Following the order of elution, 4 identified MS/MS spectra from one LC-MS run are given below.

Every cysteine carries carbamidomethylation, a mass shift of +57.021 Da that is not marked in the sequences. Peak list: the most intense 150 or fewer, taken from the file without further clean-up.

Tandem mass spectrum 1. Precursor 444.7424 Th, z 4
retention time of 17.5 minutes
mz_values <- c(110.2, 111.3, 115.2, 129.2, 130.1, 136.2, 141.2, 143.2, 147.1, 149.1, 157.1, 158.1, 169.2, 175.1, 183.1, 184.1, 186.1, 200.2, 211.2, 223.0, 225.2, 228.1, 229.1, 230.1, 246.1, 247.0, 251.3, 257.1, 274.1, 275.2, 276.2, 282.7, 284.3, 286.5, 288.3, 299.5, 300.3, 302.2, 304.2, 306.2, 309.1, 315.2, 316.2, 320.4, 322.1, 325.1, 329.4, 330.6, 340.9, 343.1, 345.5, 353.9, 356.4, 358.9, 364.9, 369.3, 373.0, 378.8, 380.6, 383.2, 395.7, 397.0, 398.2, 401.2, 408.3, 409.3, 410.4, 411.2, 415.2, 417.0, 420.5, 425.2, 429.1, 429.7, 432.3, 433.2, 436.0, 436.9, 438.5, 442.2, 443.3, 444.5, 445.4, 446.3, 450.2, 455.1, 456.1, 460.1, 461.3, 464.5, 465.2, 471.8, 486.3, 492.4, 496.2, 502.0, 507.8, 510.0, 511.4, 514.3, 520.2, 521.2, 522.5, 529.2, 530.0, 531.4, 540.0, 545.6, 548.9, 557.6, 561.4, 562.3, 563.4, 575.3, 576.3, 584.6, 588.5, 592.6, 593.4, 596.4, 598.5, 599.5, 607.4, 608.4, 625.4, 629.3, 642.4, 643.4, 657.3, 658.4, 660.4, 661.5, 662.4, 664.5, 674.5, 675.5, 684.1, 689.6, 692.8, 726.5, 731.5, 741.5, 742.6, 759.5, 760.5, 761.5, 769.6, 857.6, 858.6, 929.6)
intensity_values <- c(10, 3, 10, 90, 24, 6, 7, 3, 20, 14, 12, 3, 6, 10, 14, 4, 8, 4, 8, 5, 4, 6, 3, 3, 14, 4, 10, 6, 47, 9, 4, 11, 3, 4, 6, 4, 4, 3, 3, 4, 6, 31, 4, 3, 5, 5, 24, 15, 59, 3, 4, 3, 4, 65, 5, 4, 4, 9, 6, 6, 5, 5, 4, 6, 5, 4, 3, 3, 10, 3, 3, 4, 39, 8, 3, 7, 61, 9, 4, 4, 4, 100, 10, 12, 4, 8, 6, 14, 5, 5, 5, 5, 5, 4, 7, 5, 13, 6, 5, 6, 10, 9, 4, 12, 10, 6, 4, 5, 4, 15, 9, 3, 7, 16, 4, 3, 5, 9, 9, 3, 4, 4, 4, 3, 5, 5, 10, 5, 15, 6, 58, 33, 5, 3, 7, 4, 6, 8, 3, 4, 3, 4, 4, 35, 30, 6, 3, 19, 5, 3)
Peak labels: {"288.3": "y2 +RL", "588.5": "y5 +KGD", "689.6": "y6 +T", "857.6": "y8 +PA", "529.2": "y10^2 +QA", "557.6": "y11^2 +G", "507.8": "y15^3", "143.2": "b2 +AA", "575.3": "b6-17", "460.1": "y4 or b10^2", "110.2": "imm H", "576.3": "b6-17 13C", "858.6": "y8 13C"}
Peptide: AAIHQAAGQAPATKGDRL
Posterior probability: 0.99
Share of listed intensity explained: 8%

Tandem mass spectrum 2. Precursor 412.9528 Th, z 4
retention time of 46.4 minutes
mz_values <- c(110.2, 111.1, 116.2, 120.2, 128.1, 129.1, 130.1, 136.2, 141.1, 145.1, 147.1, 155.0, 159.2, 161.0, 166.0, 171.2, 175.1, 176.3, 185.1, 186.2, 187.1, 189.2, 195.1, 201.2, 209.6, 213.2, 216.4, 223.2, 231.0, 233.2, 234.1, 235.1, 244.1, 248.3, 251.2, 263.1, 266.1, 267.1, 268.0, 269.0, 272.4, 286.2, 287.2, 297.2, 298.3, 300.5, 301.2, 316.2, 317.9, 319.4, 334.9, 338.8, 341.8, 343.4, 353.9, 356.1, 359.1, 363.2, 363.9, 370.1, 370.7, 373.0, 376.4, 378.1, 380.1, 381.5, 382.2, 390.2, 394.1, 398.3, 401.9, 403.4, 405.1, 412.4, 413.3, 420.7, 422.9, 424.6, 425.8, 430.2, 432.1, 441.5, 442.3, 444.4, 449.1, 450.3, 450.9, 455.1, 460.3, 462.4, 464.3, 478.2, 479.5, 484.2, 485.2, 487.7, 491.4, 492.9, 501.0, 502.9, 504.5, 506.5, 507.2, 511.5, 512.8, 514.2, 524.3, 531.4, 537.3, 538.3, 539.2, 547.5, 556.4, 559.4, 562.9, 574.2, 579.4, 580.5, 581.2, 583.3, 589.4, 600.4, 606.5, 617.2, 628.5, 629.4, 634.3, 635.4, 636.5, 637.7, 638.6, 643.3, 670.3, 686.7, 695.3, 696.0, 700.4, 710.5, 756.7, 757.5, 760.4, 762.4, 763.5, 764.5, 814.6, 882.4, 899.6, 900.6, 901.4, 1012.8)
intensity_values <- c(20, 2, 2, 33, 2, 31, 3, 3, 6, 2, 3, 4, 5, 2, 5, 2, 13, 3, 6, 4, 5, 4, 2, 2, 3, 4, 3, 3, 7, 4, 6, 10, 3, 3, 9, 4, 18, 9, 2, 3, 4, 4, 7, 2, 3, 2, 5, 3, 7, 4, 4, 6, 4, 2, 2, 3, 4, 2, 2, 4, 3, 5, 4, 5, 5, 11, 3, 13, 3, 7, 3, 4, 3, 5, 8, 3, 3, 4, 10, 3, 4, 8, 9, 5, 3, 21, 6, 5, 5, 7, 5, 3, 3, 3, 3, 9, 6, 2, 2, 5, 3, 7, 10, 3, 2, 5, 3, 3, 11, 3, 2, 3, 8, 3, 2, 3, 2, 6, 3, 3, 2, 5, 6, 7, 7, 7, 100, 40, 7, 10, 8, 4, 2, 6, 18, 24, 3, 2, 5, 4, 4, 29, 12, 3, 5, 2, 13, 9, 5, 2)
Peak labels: {"175.1": "y1 +R", "390.2": "y3 +SQ", "537.3": "y4 +F", "634.3": "y5 +P", "762.4": "y6 +K", "899.6": "y7 +H", "450.3": "y7^2", "637.7": "y10^2 +DFI", "425.8": "y10^3", "695.3": "y11^2 +D", "487.7": "y12^3 +A", "110.2": "imm H", "120.2": "imm F", "538.3": "y4 13C", "635.4": "y5 13C", "763.5": "y6 13C", "900.6": "y7 13C"}
Peptide: MGADDFIHKPFSQR
Posterior probability: 0.99
Share of listed intensity explained: 37%; Organism: Methylorubrum extorquens

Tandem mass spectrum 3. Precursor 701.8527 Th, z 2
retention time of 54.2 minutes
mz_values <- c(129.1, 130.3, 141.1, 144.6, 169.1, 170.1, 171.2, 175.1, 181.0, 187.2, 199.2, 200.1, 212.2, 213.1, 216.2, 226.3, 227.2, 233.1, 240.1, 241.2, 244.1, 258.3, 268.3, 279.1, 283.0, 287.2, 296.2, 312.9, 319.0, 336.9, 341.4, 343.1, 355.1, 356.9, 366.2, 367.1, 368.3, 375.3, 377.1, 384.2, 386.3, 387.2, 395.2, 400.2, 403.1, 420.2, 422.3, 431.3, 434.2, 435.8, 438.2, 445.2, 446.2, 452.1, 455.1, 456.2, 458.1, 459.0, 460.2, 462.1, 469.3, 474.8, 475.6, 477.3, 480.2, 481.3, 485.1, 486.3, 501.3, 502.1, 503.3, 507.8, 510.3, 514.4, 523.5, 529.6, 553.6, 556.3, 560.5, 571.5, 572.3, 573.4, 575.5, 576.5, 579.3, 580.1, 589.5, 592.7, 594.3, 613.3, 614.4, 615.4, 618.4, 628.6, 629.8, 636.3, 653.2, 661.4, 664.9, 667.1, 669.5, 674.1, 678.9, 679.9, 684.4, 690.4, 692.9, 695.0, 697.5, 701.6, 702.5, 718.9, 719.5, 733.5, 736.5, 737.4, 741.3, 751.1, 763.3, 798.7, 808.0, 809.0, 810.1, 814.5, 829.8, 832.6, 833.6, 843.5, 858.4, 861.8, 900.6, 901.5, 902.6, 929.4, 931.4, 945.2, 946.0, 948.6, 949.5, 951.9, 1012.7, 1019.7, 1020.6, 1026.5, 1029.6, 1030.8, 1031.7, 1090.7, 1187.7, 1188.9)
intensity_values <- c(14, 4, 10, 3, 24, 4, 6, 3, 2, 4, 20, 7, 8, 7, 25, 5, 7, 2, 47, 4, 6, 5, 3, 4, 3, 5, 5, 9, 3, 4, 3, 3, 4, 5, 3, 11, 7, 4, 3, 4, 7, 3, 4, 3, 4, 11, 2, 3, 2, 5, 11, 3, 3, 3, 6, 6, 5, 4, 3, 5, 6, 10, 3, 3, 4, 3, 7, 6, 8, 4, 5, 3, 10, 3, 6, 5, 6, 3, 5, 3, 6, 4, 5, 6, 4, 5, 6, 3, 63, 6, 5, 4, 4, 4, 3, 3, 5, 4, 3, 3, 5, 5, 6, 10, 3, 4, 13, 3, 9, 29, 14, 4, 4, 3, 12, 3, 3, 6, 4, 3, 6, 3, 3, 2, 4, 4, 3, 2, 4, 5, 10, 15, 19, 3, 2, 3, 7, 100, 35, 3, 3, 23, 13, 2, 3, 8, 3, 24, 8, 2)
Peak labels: {"589.5": "y5", "736.5": "y6 +F", "948.6": "y8 +PD", "474.8": "y8^2", "1019.7": "y9 +A", "510.3": "y9^2", "1090.7": "y10 +A", "1187.7": "y11 +P", "594.3": "y11^2", "216.2": "b2 +TN", "384.2": "b4 +PA", "814.5": "b8", "571.5": "y5-18", "501.3": "y9-18^2", "199.2": "b2-17", "296.2": "b3-17", "367.1": "b4-17", "438.2": "b5-17", "1026.5": "b10-18", "692.9": "precursor-18^2", "737.4": "y6 13C", "949.5": "y8 13C", "1020.6": "y9 13C", "1188.9": "y11 13C"}
Peptide: TNPAAPDFETIAR
Posterior probability: 0.99
Share of listed intensity explained: 38%

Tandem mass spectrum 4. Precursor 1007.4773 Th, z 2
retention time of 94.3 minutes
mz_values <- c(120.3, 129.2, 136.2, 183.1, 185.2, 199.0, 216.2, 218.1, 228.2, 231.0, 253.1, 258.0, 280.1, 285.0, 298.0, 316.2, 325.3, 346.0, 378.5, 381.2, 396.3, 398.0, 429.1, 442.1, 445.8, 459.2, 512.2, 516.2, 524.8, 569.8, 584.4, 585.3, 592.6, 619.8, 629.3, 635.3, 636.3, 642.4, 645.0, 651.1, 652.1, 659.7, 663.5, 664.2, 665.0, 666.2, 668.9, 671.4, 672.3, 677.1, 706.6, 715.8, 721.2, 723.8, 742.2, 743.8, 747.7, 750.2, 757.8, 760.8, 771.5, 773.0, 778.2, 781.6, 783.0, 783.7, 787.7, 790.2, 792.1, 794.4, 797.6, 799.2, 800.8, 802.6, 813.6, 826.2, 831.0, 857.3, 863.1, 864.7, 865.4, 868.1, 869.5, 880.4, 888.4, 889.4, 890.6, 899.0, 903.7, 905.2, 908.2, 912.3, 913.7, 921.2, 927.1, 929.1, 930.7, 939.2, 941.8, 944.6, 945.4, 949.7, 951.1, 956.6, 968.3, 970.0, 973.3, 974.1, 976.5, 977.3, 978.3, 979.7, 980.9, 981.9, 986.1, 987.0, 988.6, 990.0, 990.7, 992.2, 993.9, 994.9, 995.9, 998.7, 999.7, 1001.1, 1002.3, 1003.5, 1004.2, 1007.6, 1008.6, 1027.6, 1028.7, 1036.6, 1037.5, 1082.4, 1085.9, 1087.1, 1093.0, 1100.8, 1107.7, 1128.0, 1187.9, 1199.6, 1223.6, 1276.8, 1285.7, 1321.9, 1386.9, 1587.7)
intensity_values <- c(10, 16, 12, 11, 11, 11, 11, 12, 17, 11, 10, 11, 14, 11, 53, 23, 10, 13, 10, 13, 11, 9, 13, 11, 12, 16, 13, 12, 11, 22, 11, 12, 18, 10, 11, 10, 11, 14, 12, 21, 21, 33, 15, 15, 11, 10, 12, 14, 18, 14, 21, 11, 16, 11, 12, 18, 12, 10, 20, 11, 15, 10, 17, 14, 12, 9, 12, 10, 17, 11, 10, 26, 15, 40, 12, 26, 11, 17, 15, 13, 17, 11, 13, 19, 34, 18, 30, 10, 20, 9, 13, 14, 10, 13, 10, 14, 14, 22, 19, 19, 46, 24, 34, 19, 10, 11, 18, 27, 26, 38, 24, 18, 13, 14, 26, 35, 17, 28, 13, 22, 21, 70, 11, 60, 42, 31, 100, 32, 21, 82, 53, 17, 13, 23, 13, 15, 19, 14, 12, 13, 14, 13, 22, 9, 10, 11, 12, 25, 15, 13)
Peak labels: {"218.1": "y2 +AK", "459.2": "y5 +AGI", "802.6": "y8 +PDM", "1036.6": "y10 +FS", "1107.7": "y11 +A", "316.2": "b3 +DTV", "429.1": "b4 +L", "629.3": "b6 +EA", "199.0": "b2-18", "298.0": "b3-18", "998.7": "precursor-18^2", "120.3": "imm F", "136.2": "imm Y", "1037.5": "y10 13C"}
Peptide: DTVLEAYDAFSPDMAGIAK
Posterior probability: 0.90
Share of listed intensity explained: 11%

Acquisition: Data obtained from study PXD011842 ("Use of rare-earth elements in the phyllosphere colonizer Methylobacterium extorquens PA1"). The analysed material came from Methylorubrum extorquens PA1. Protease for the digest: trypsin. Instrument used: Orbitrap Fusion. Fragmentation used: HCD. Fragment masses are of low resolution, good to about 0.5 m/z.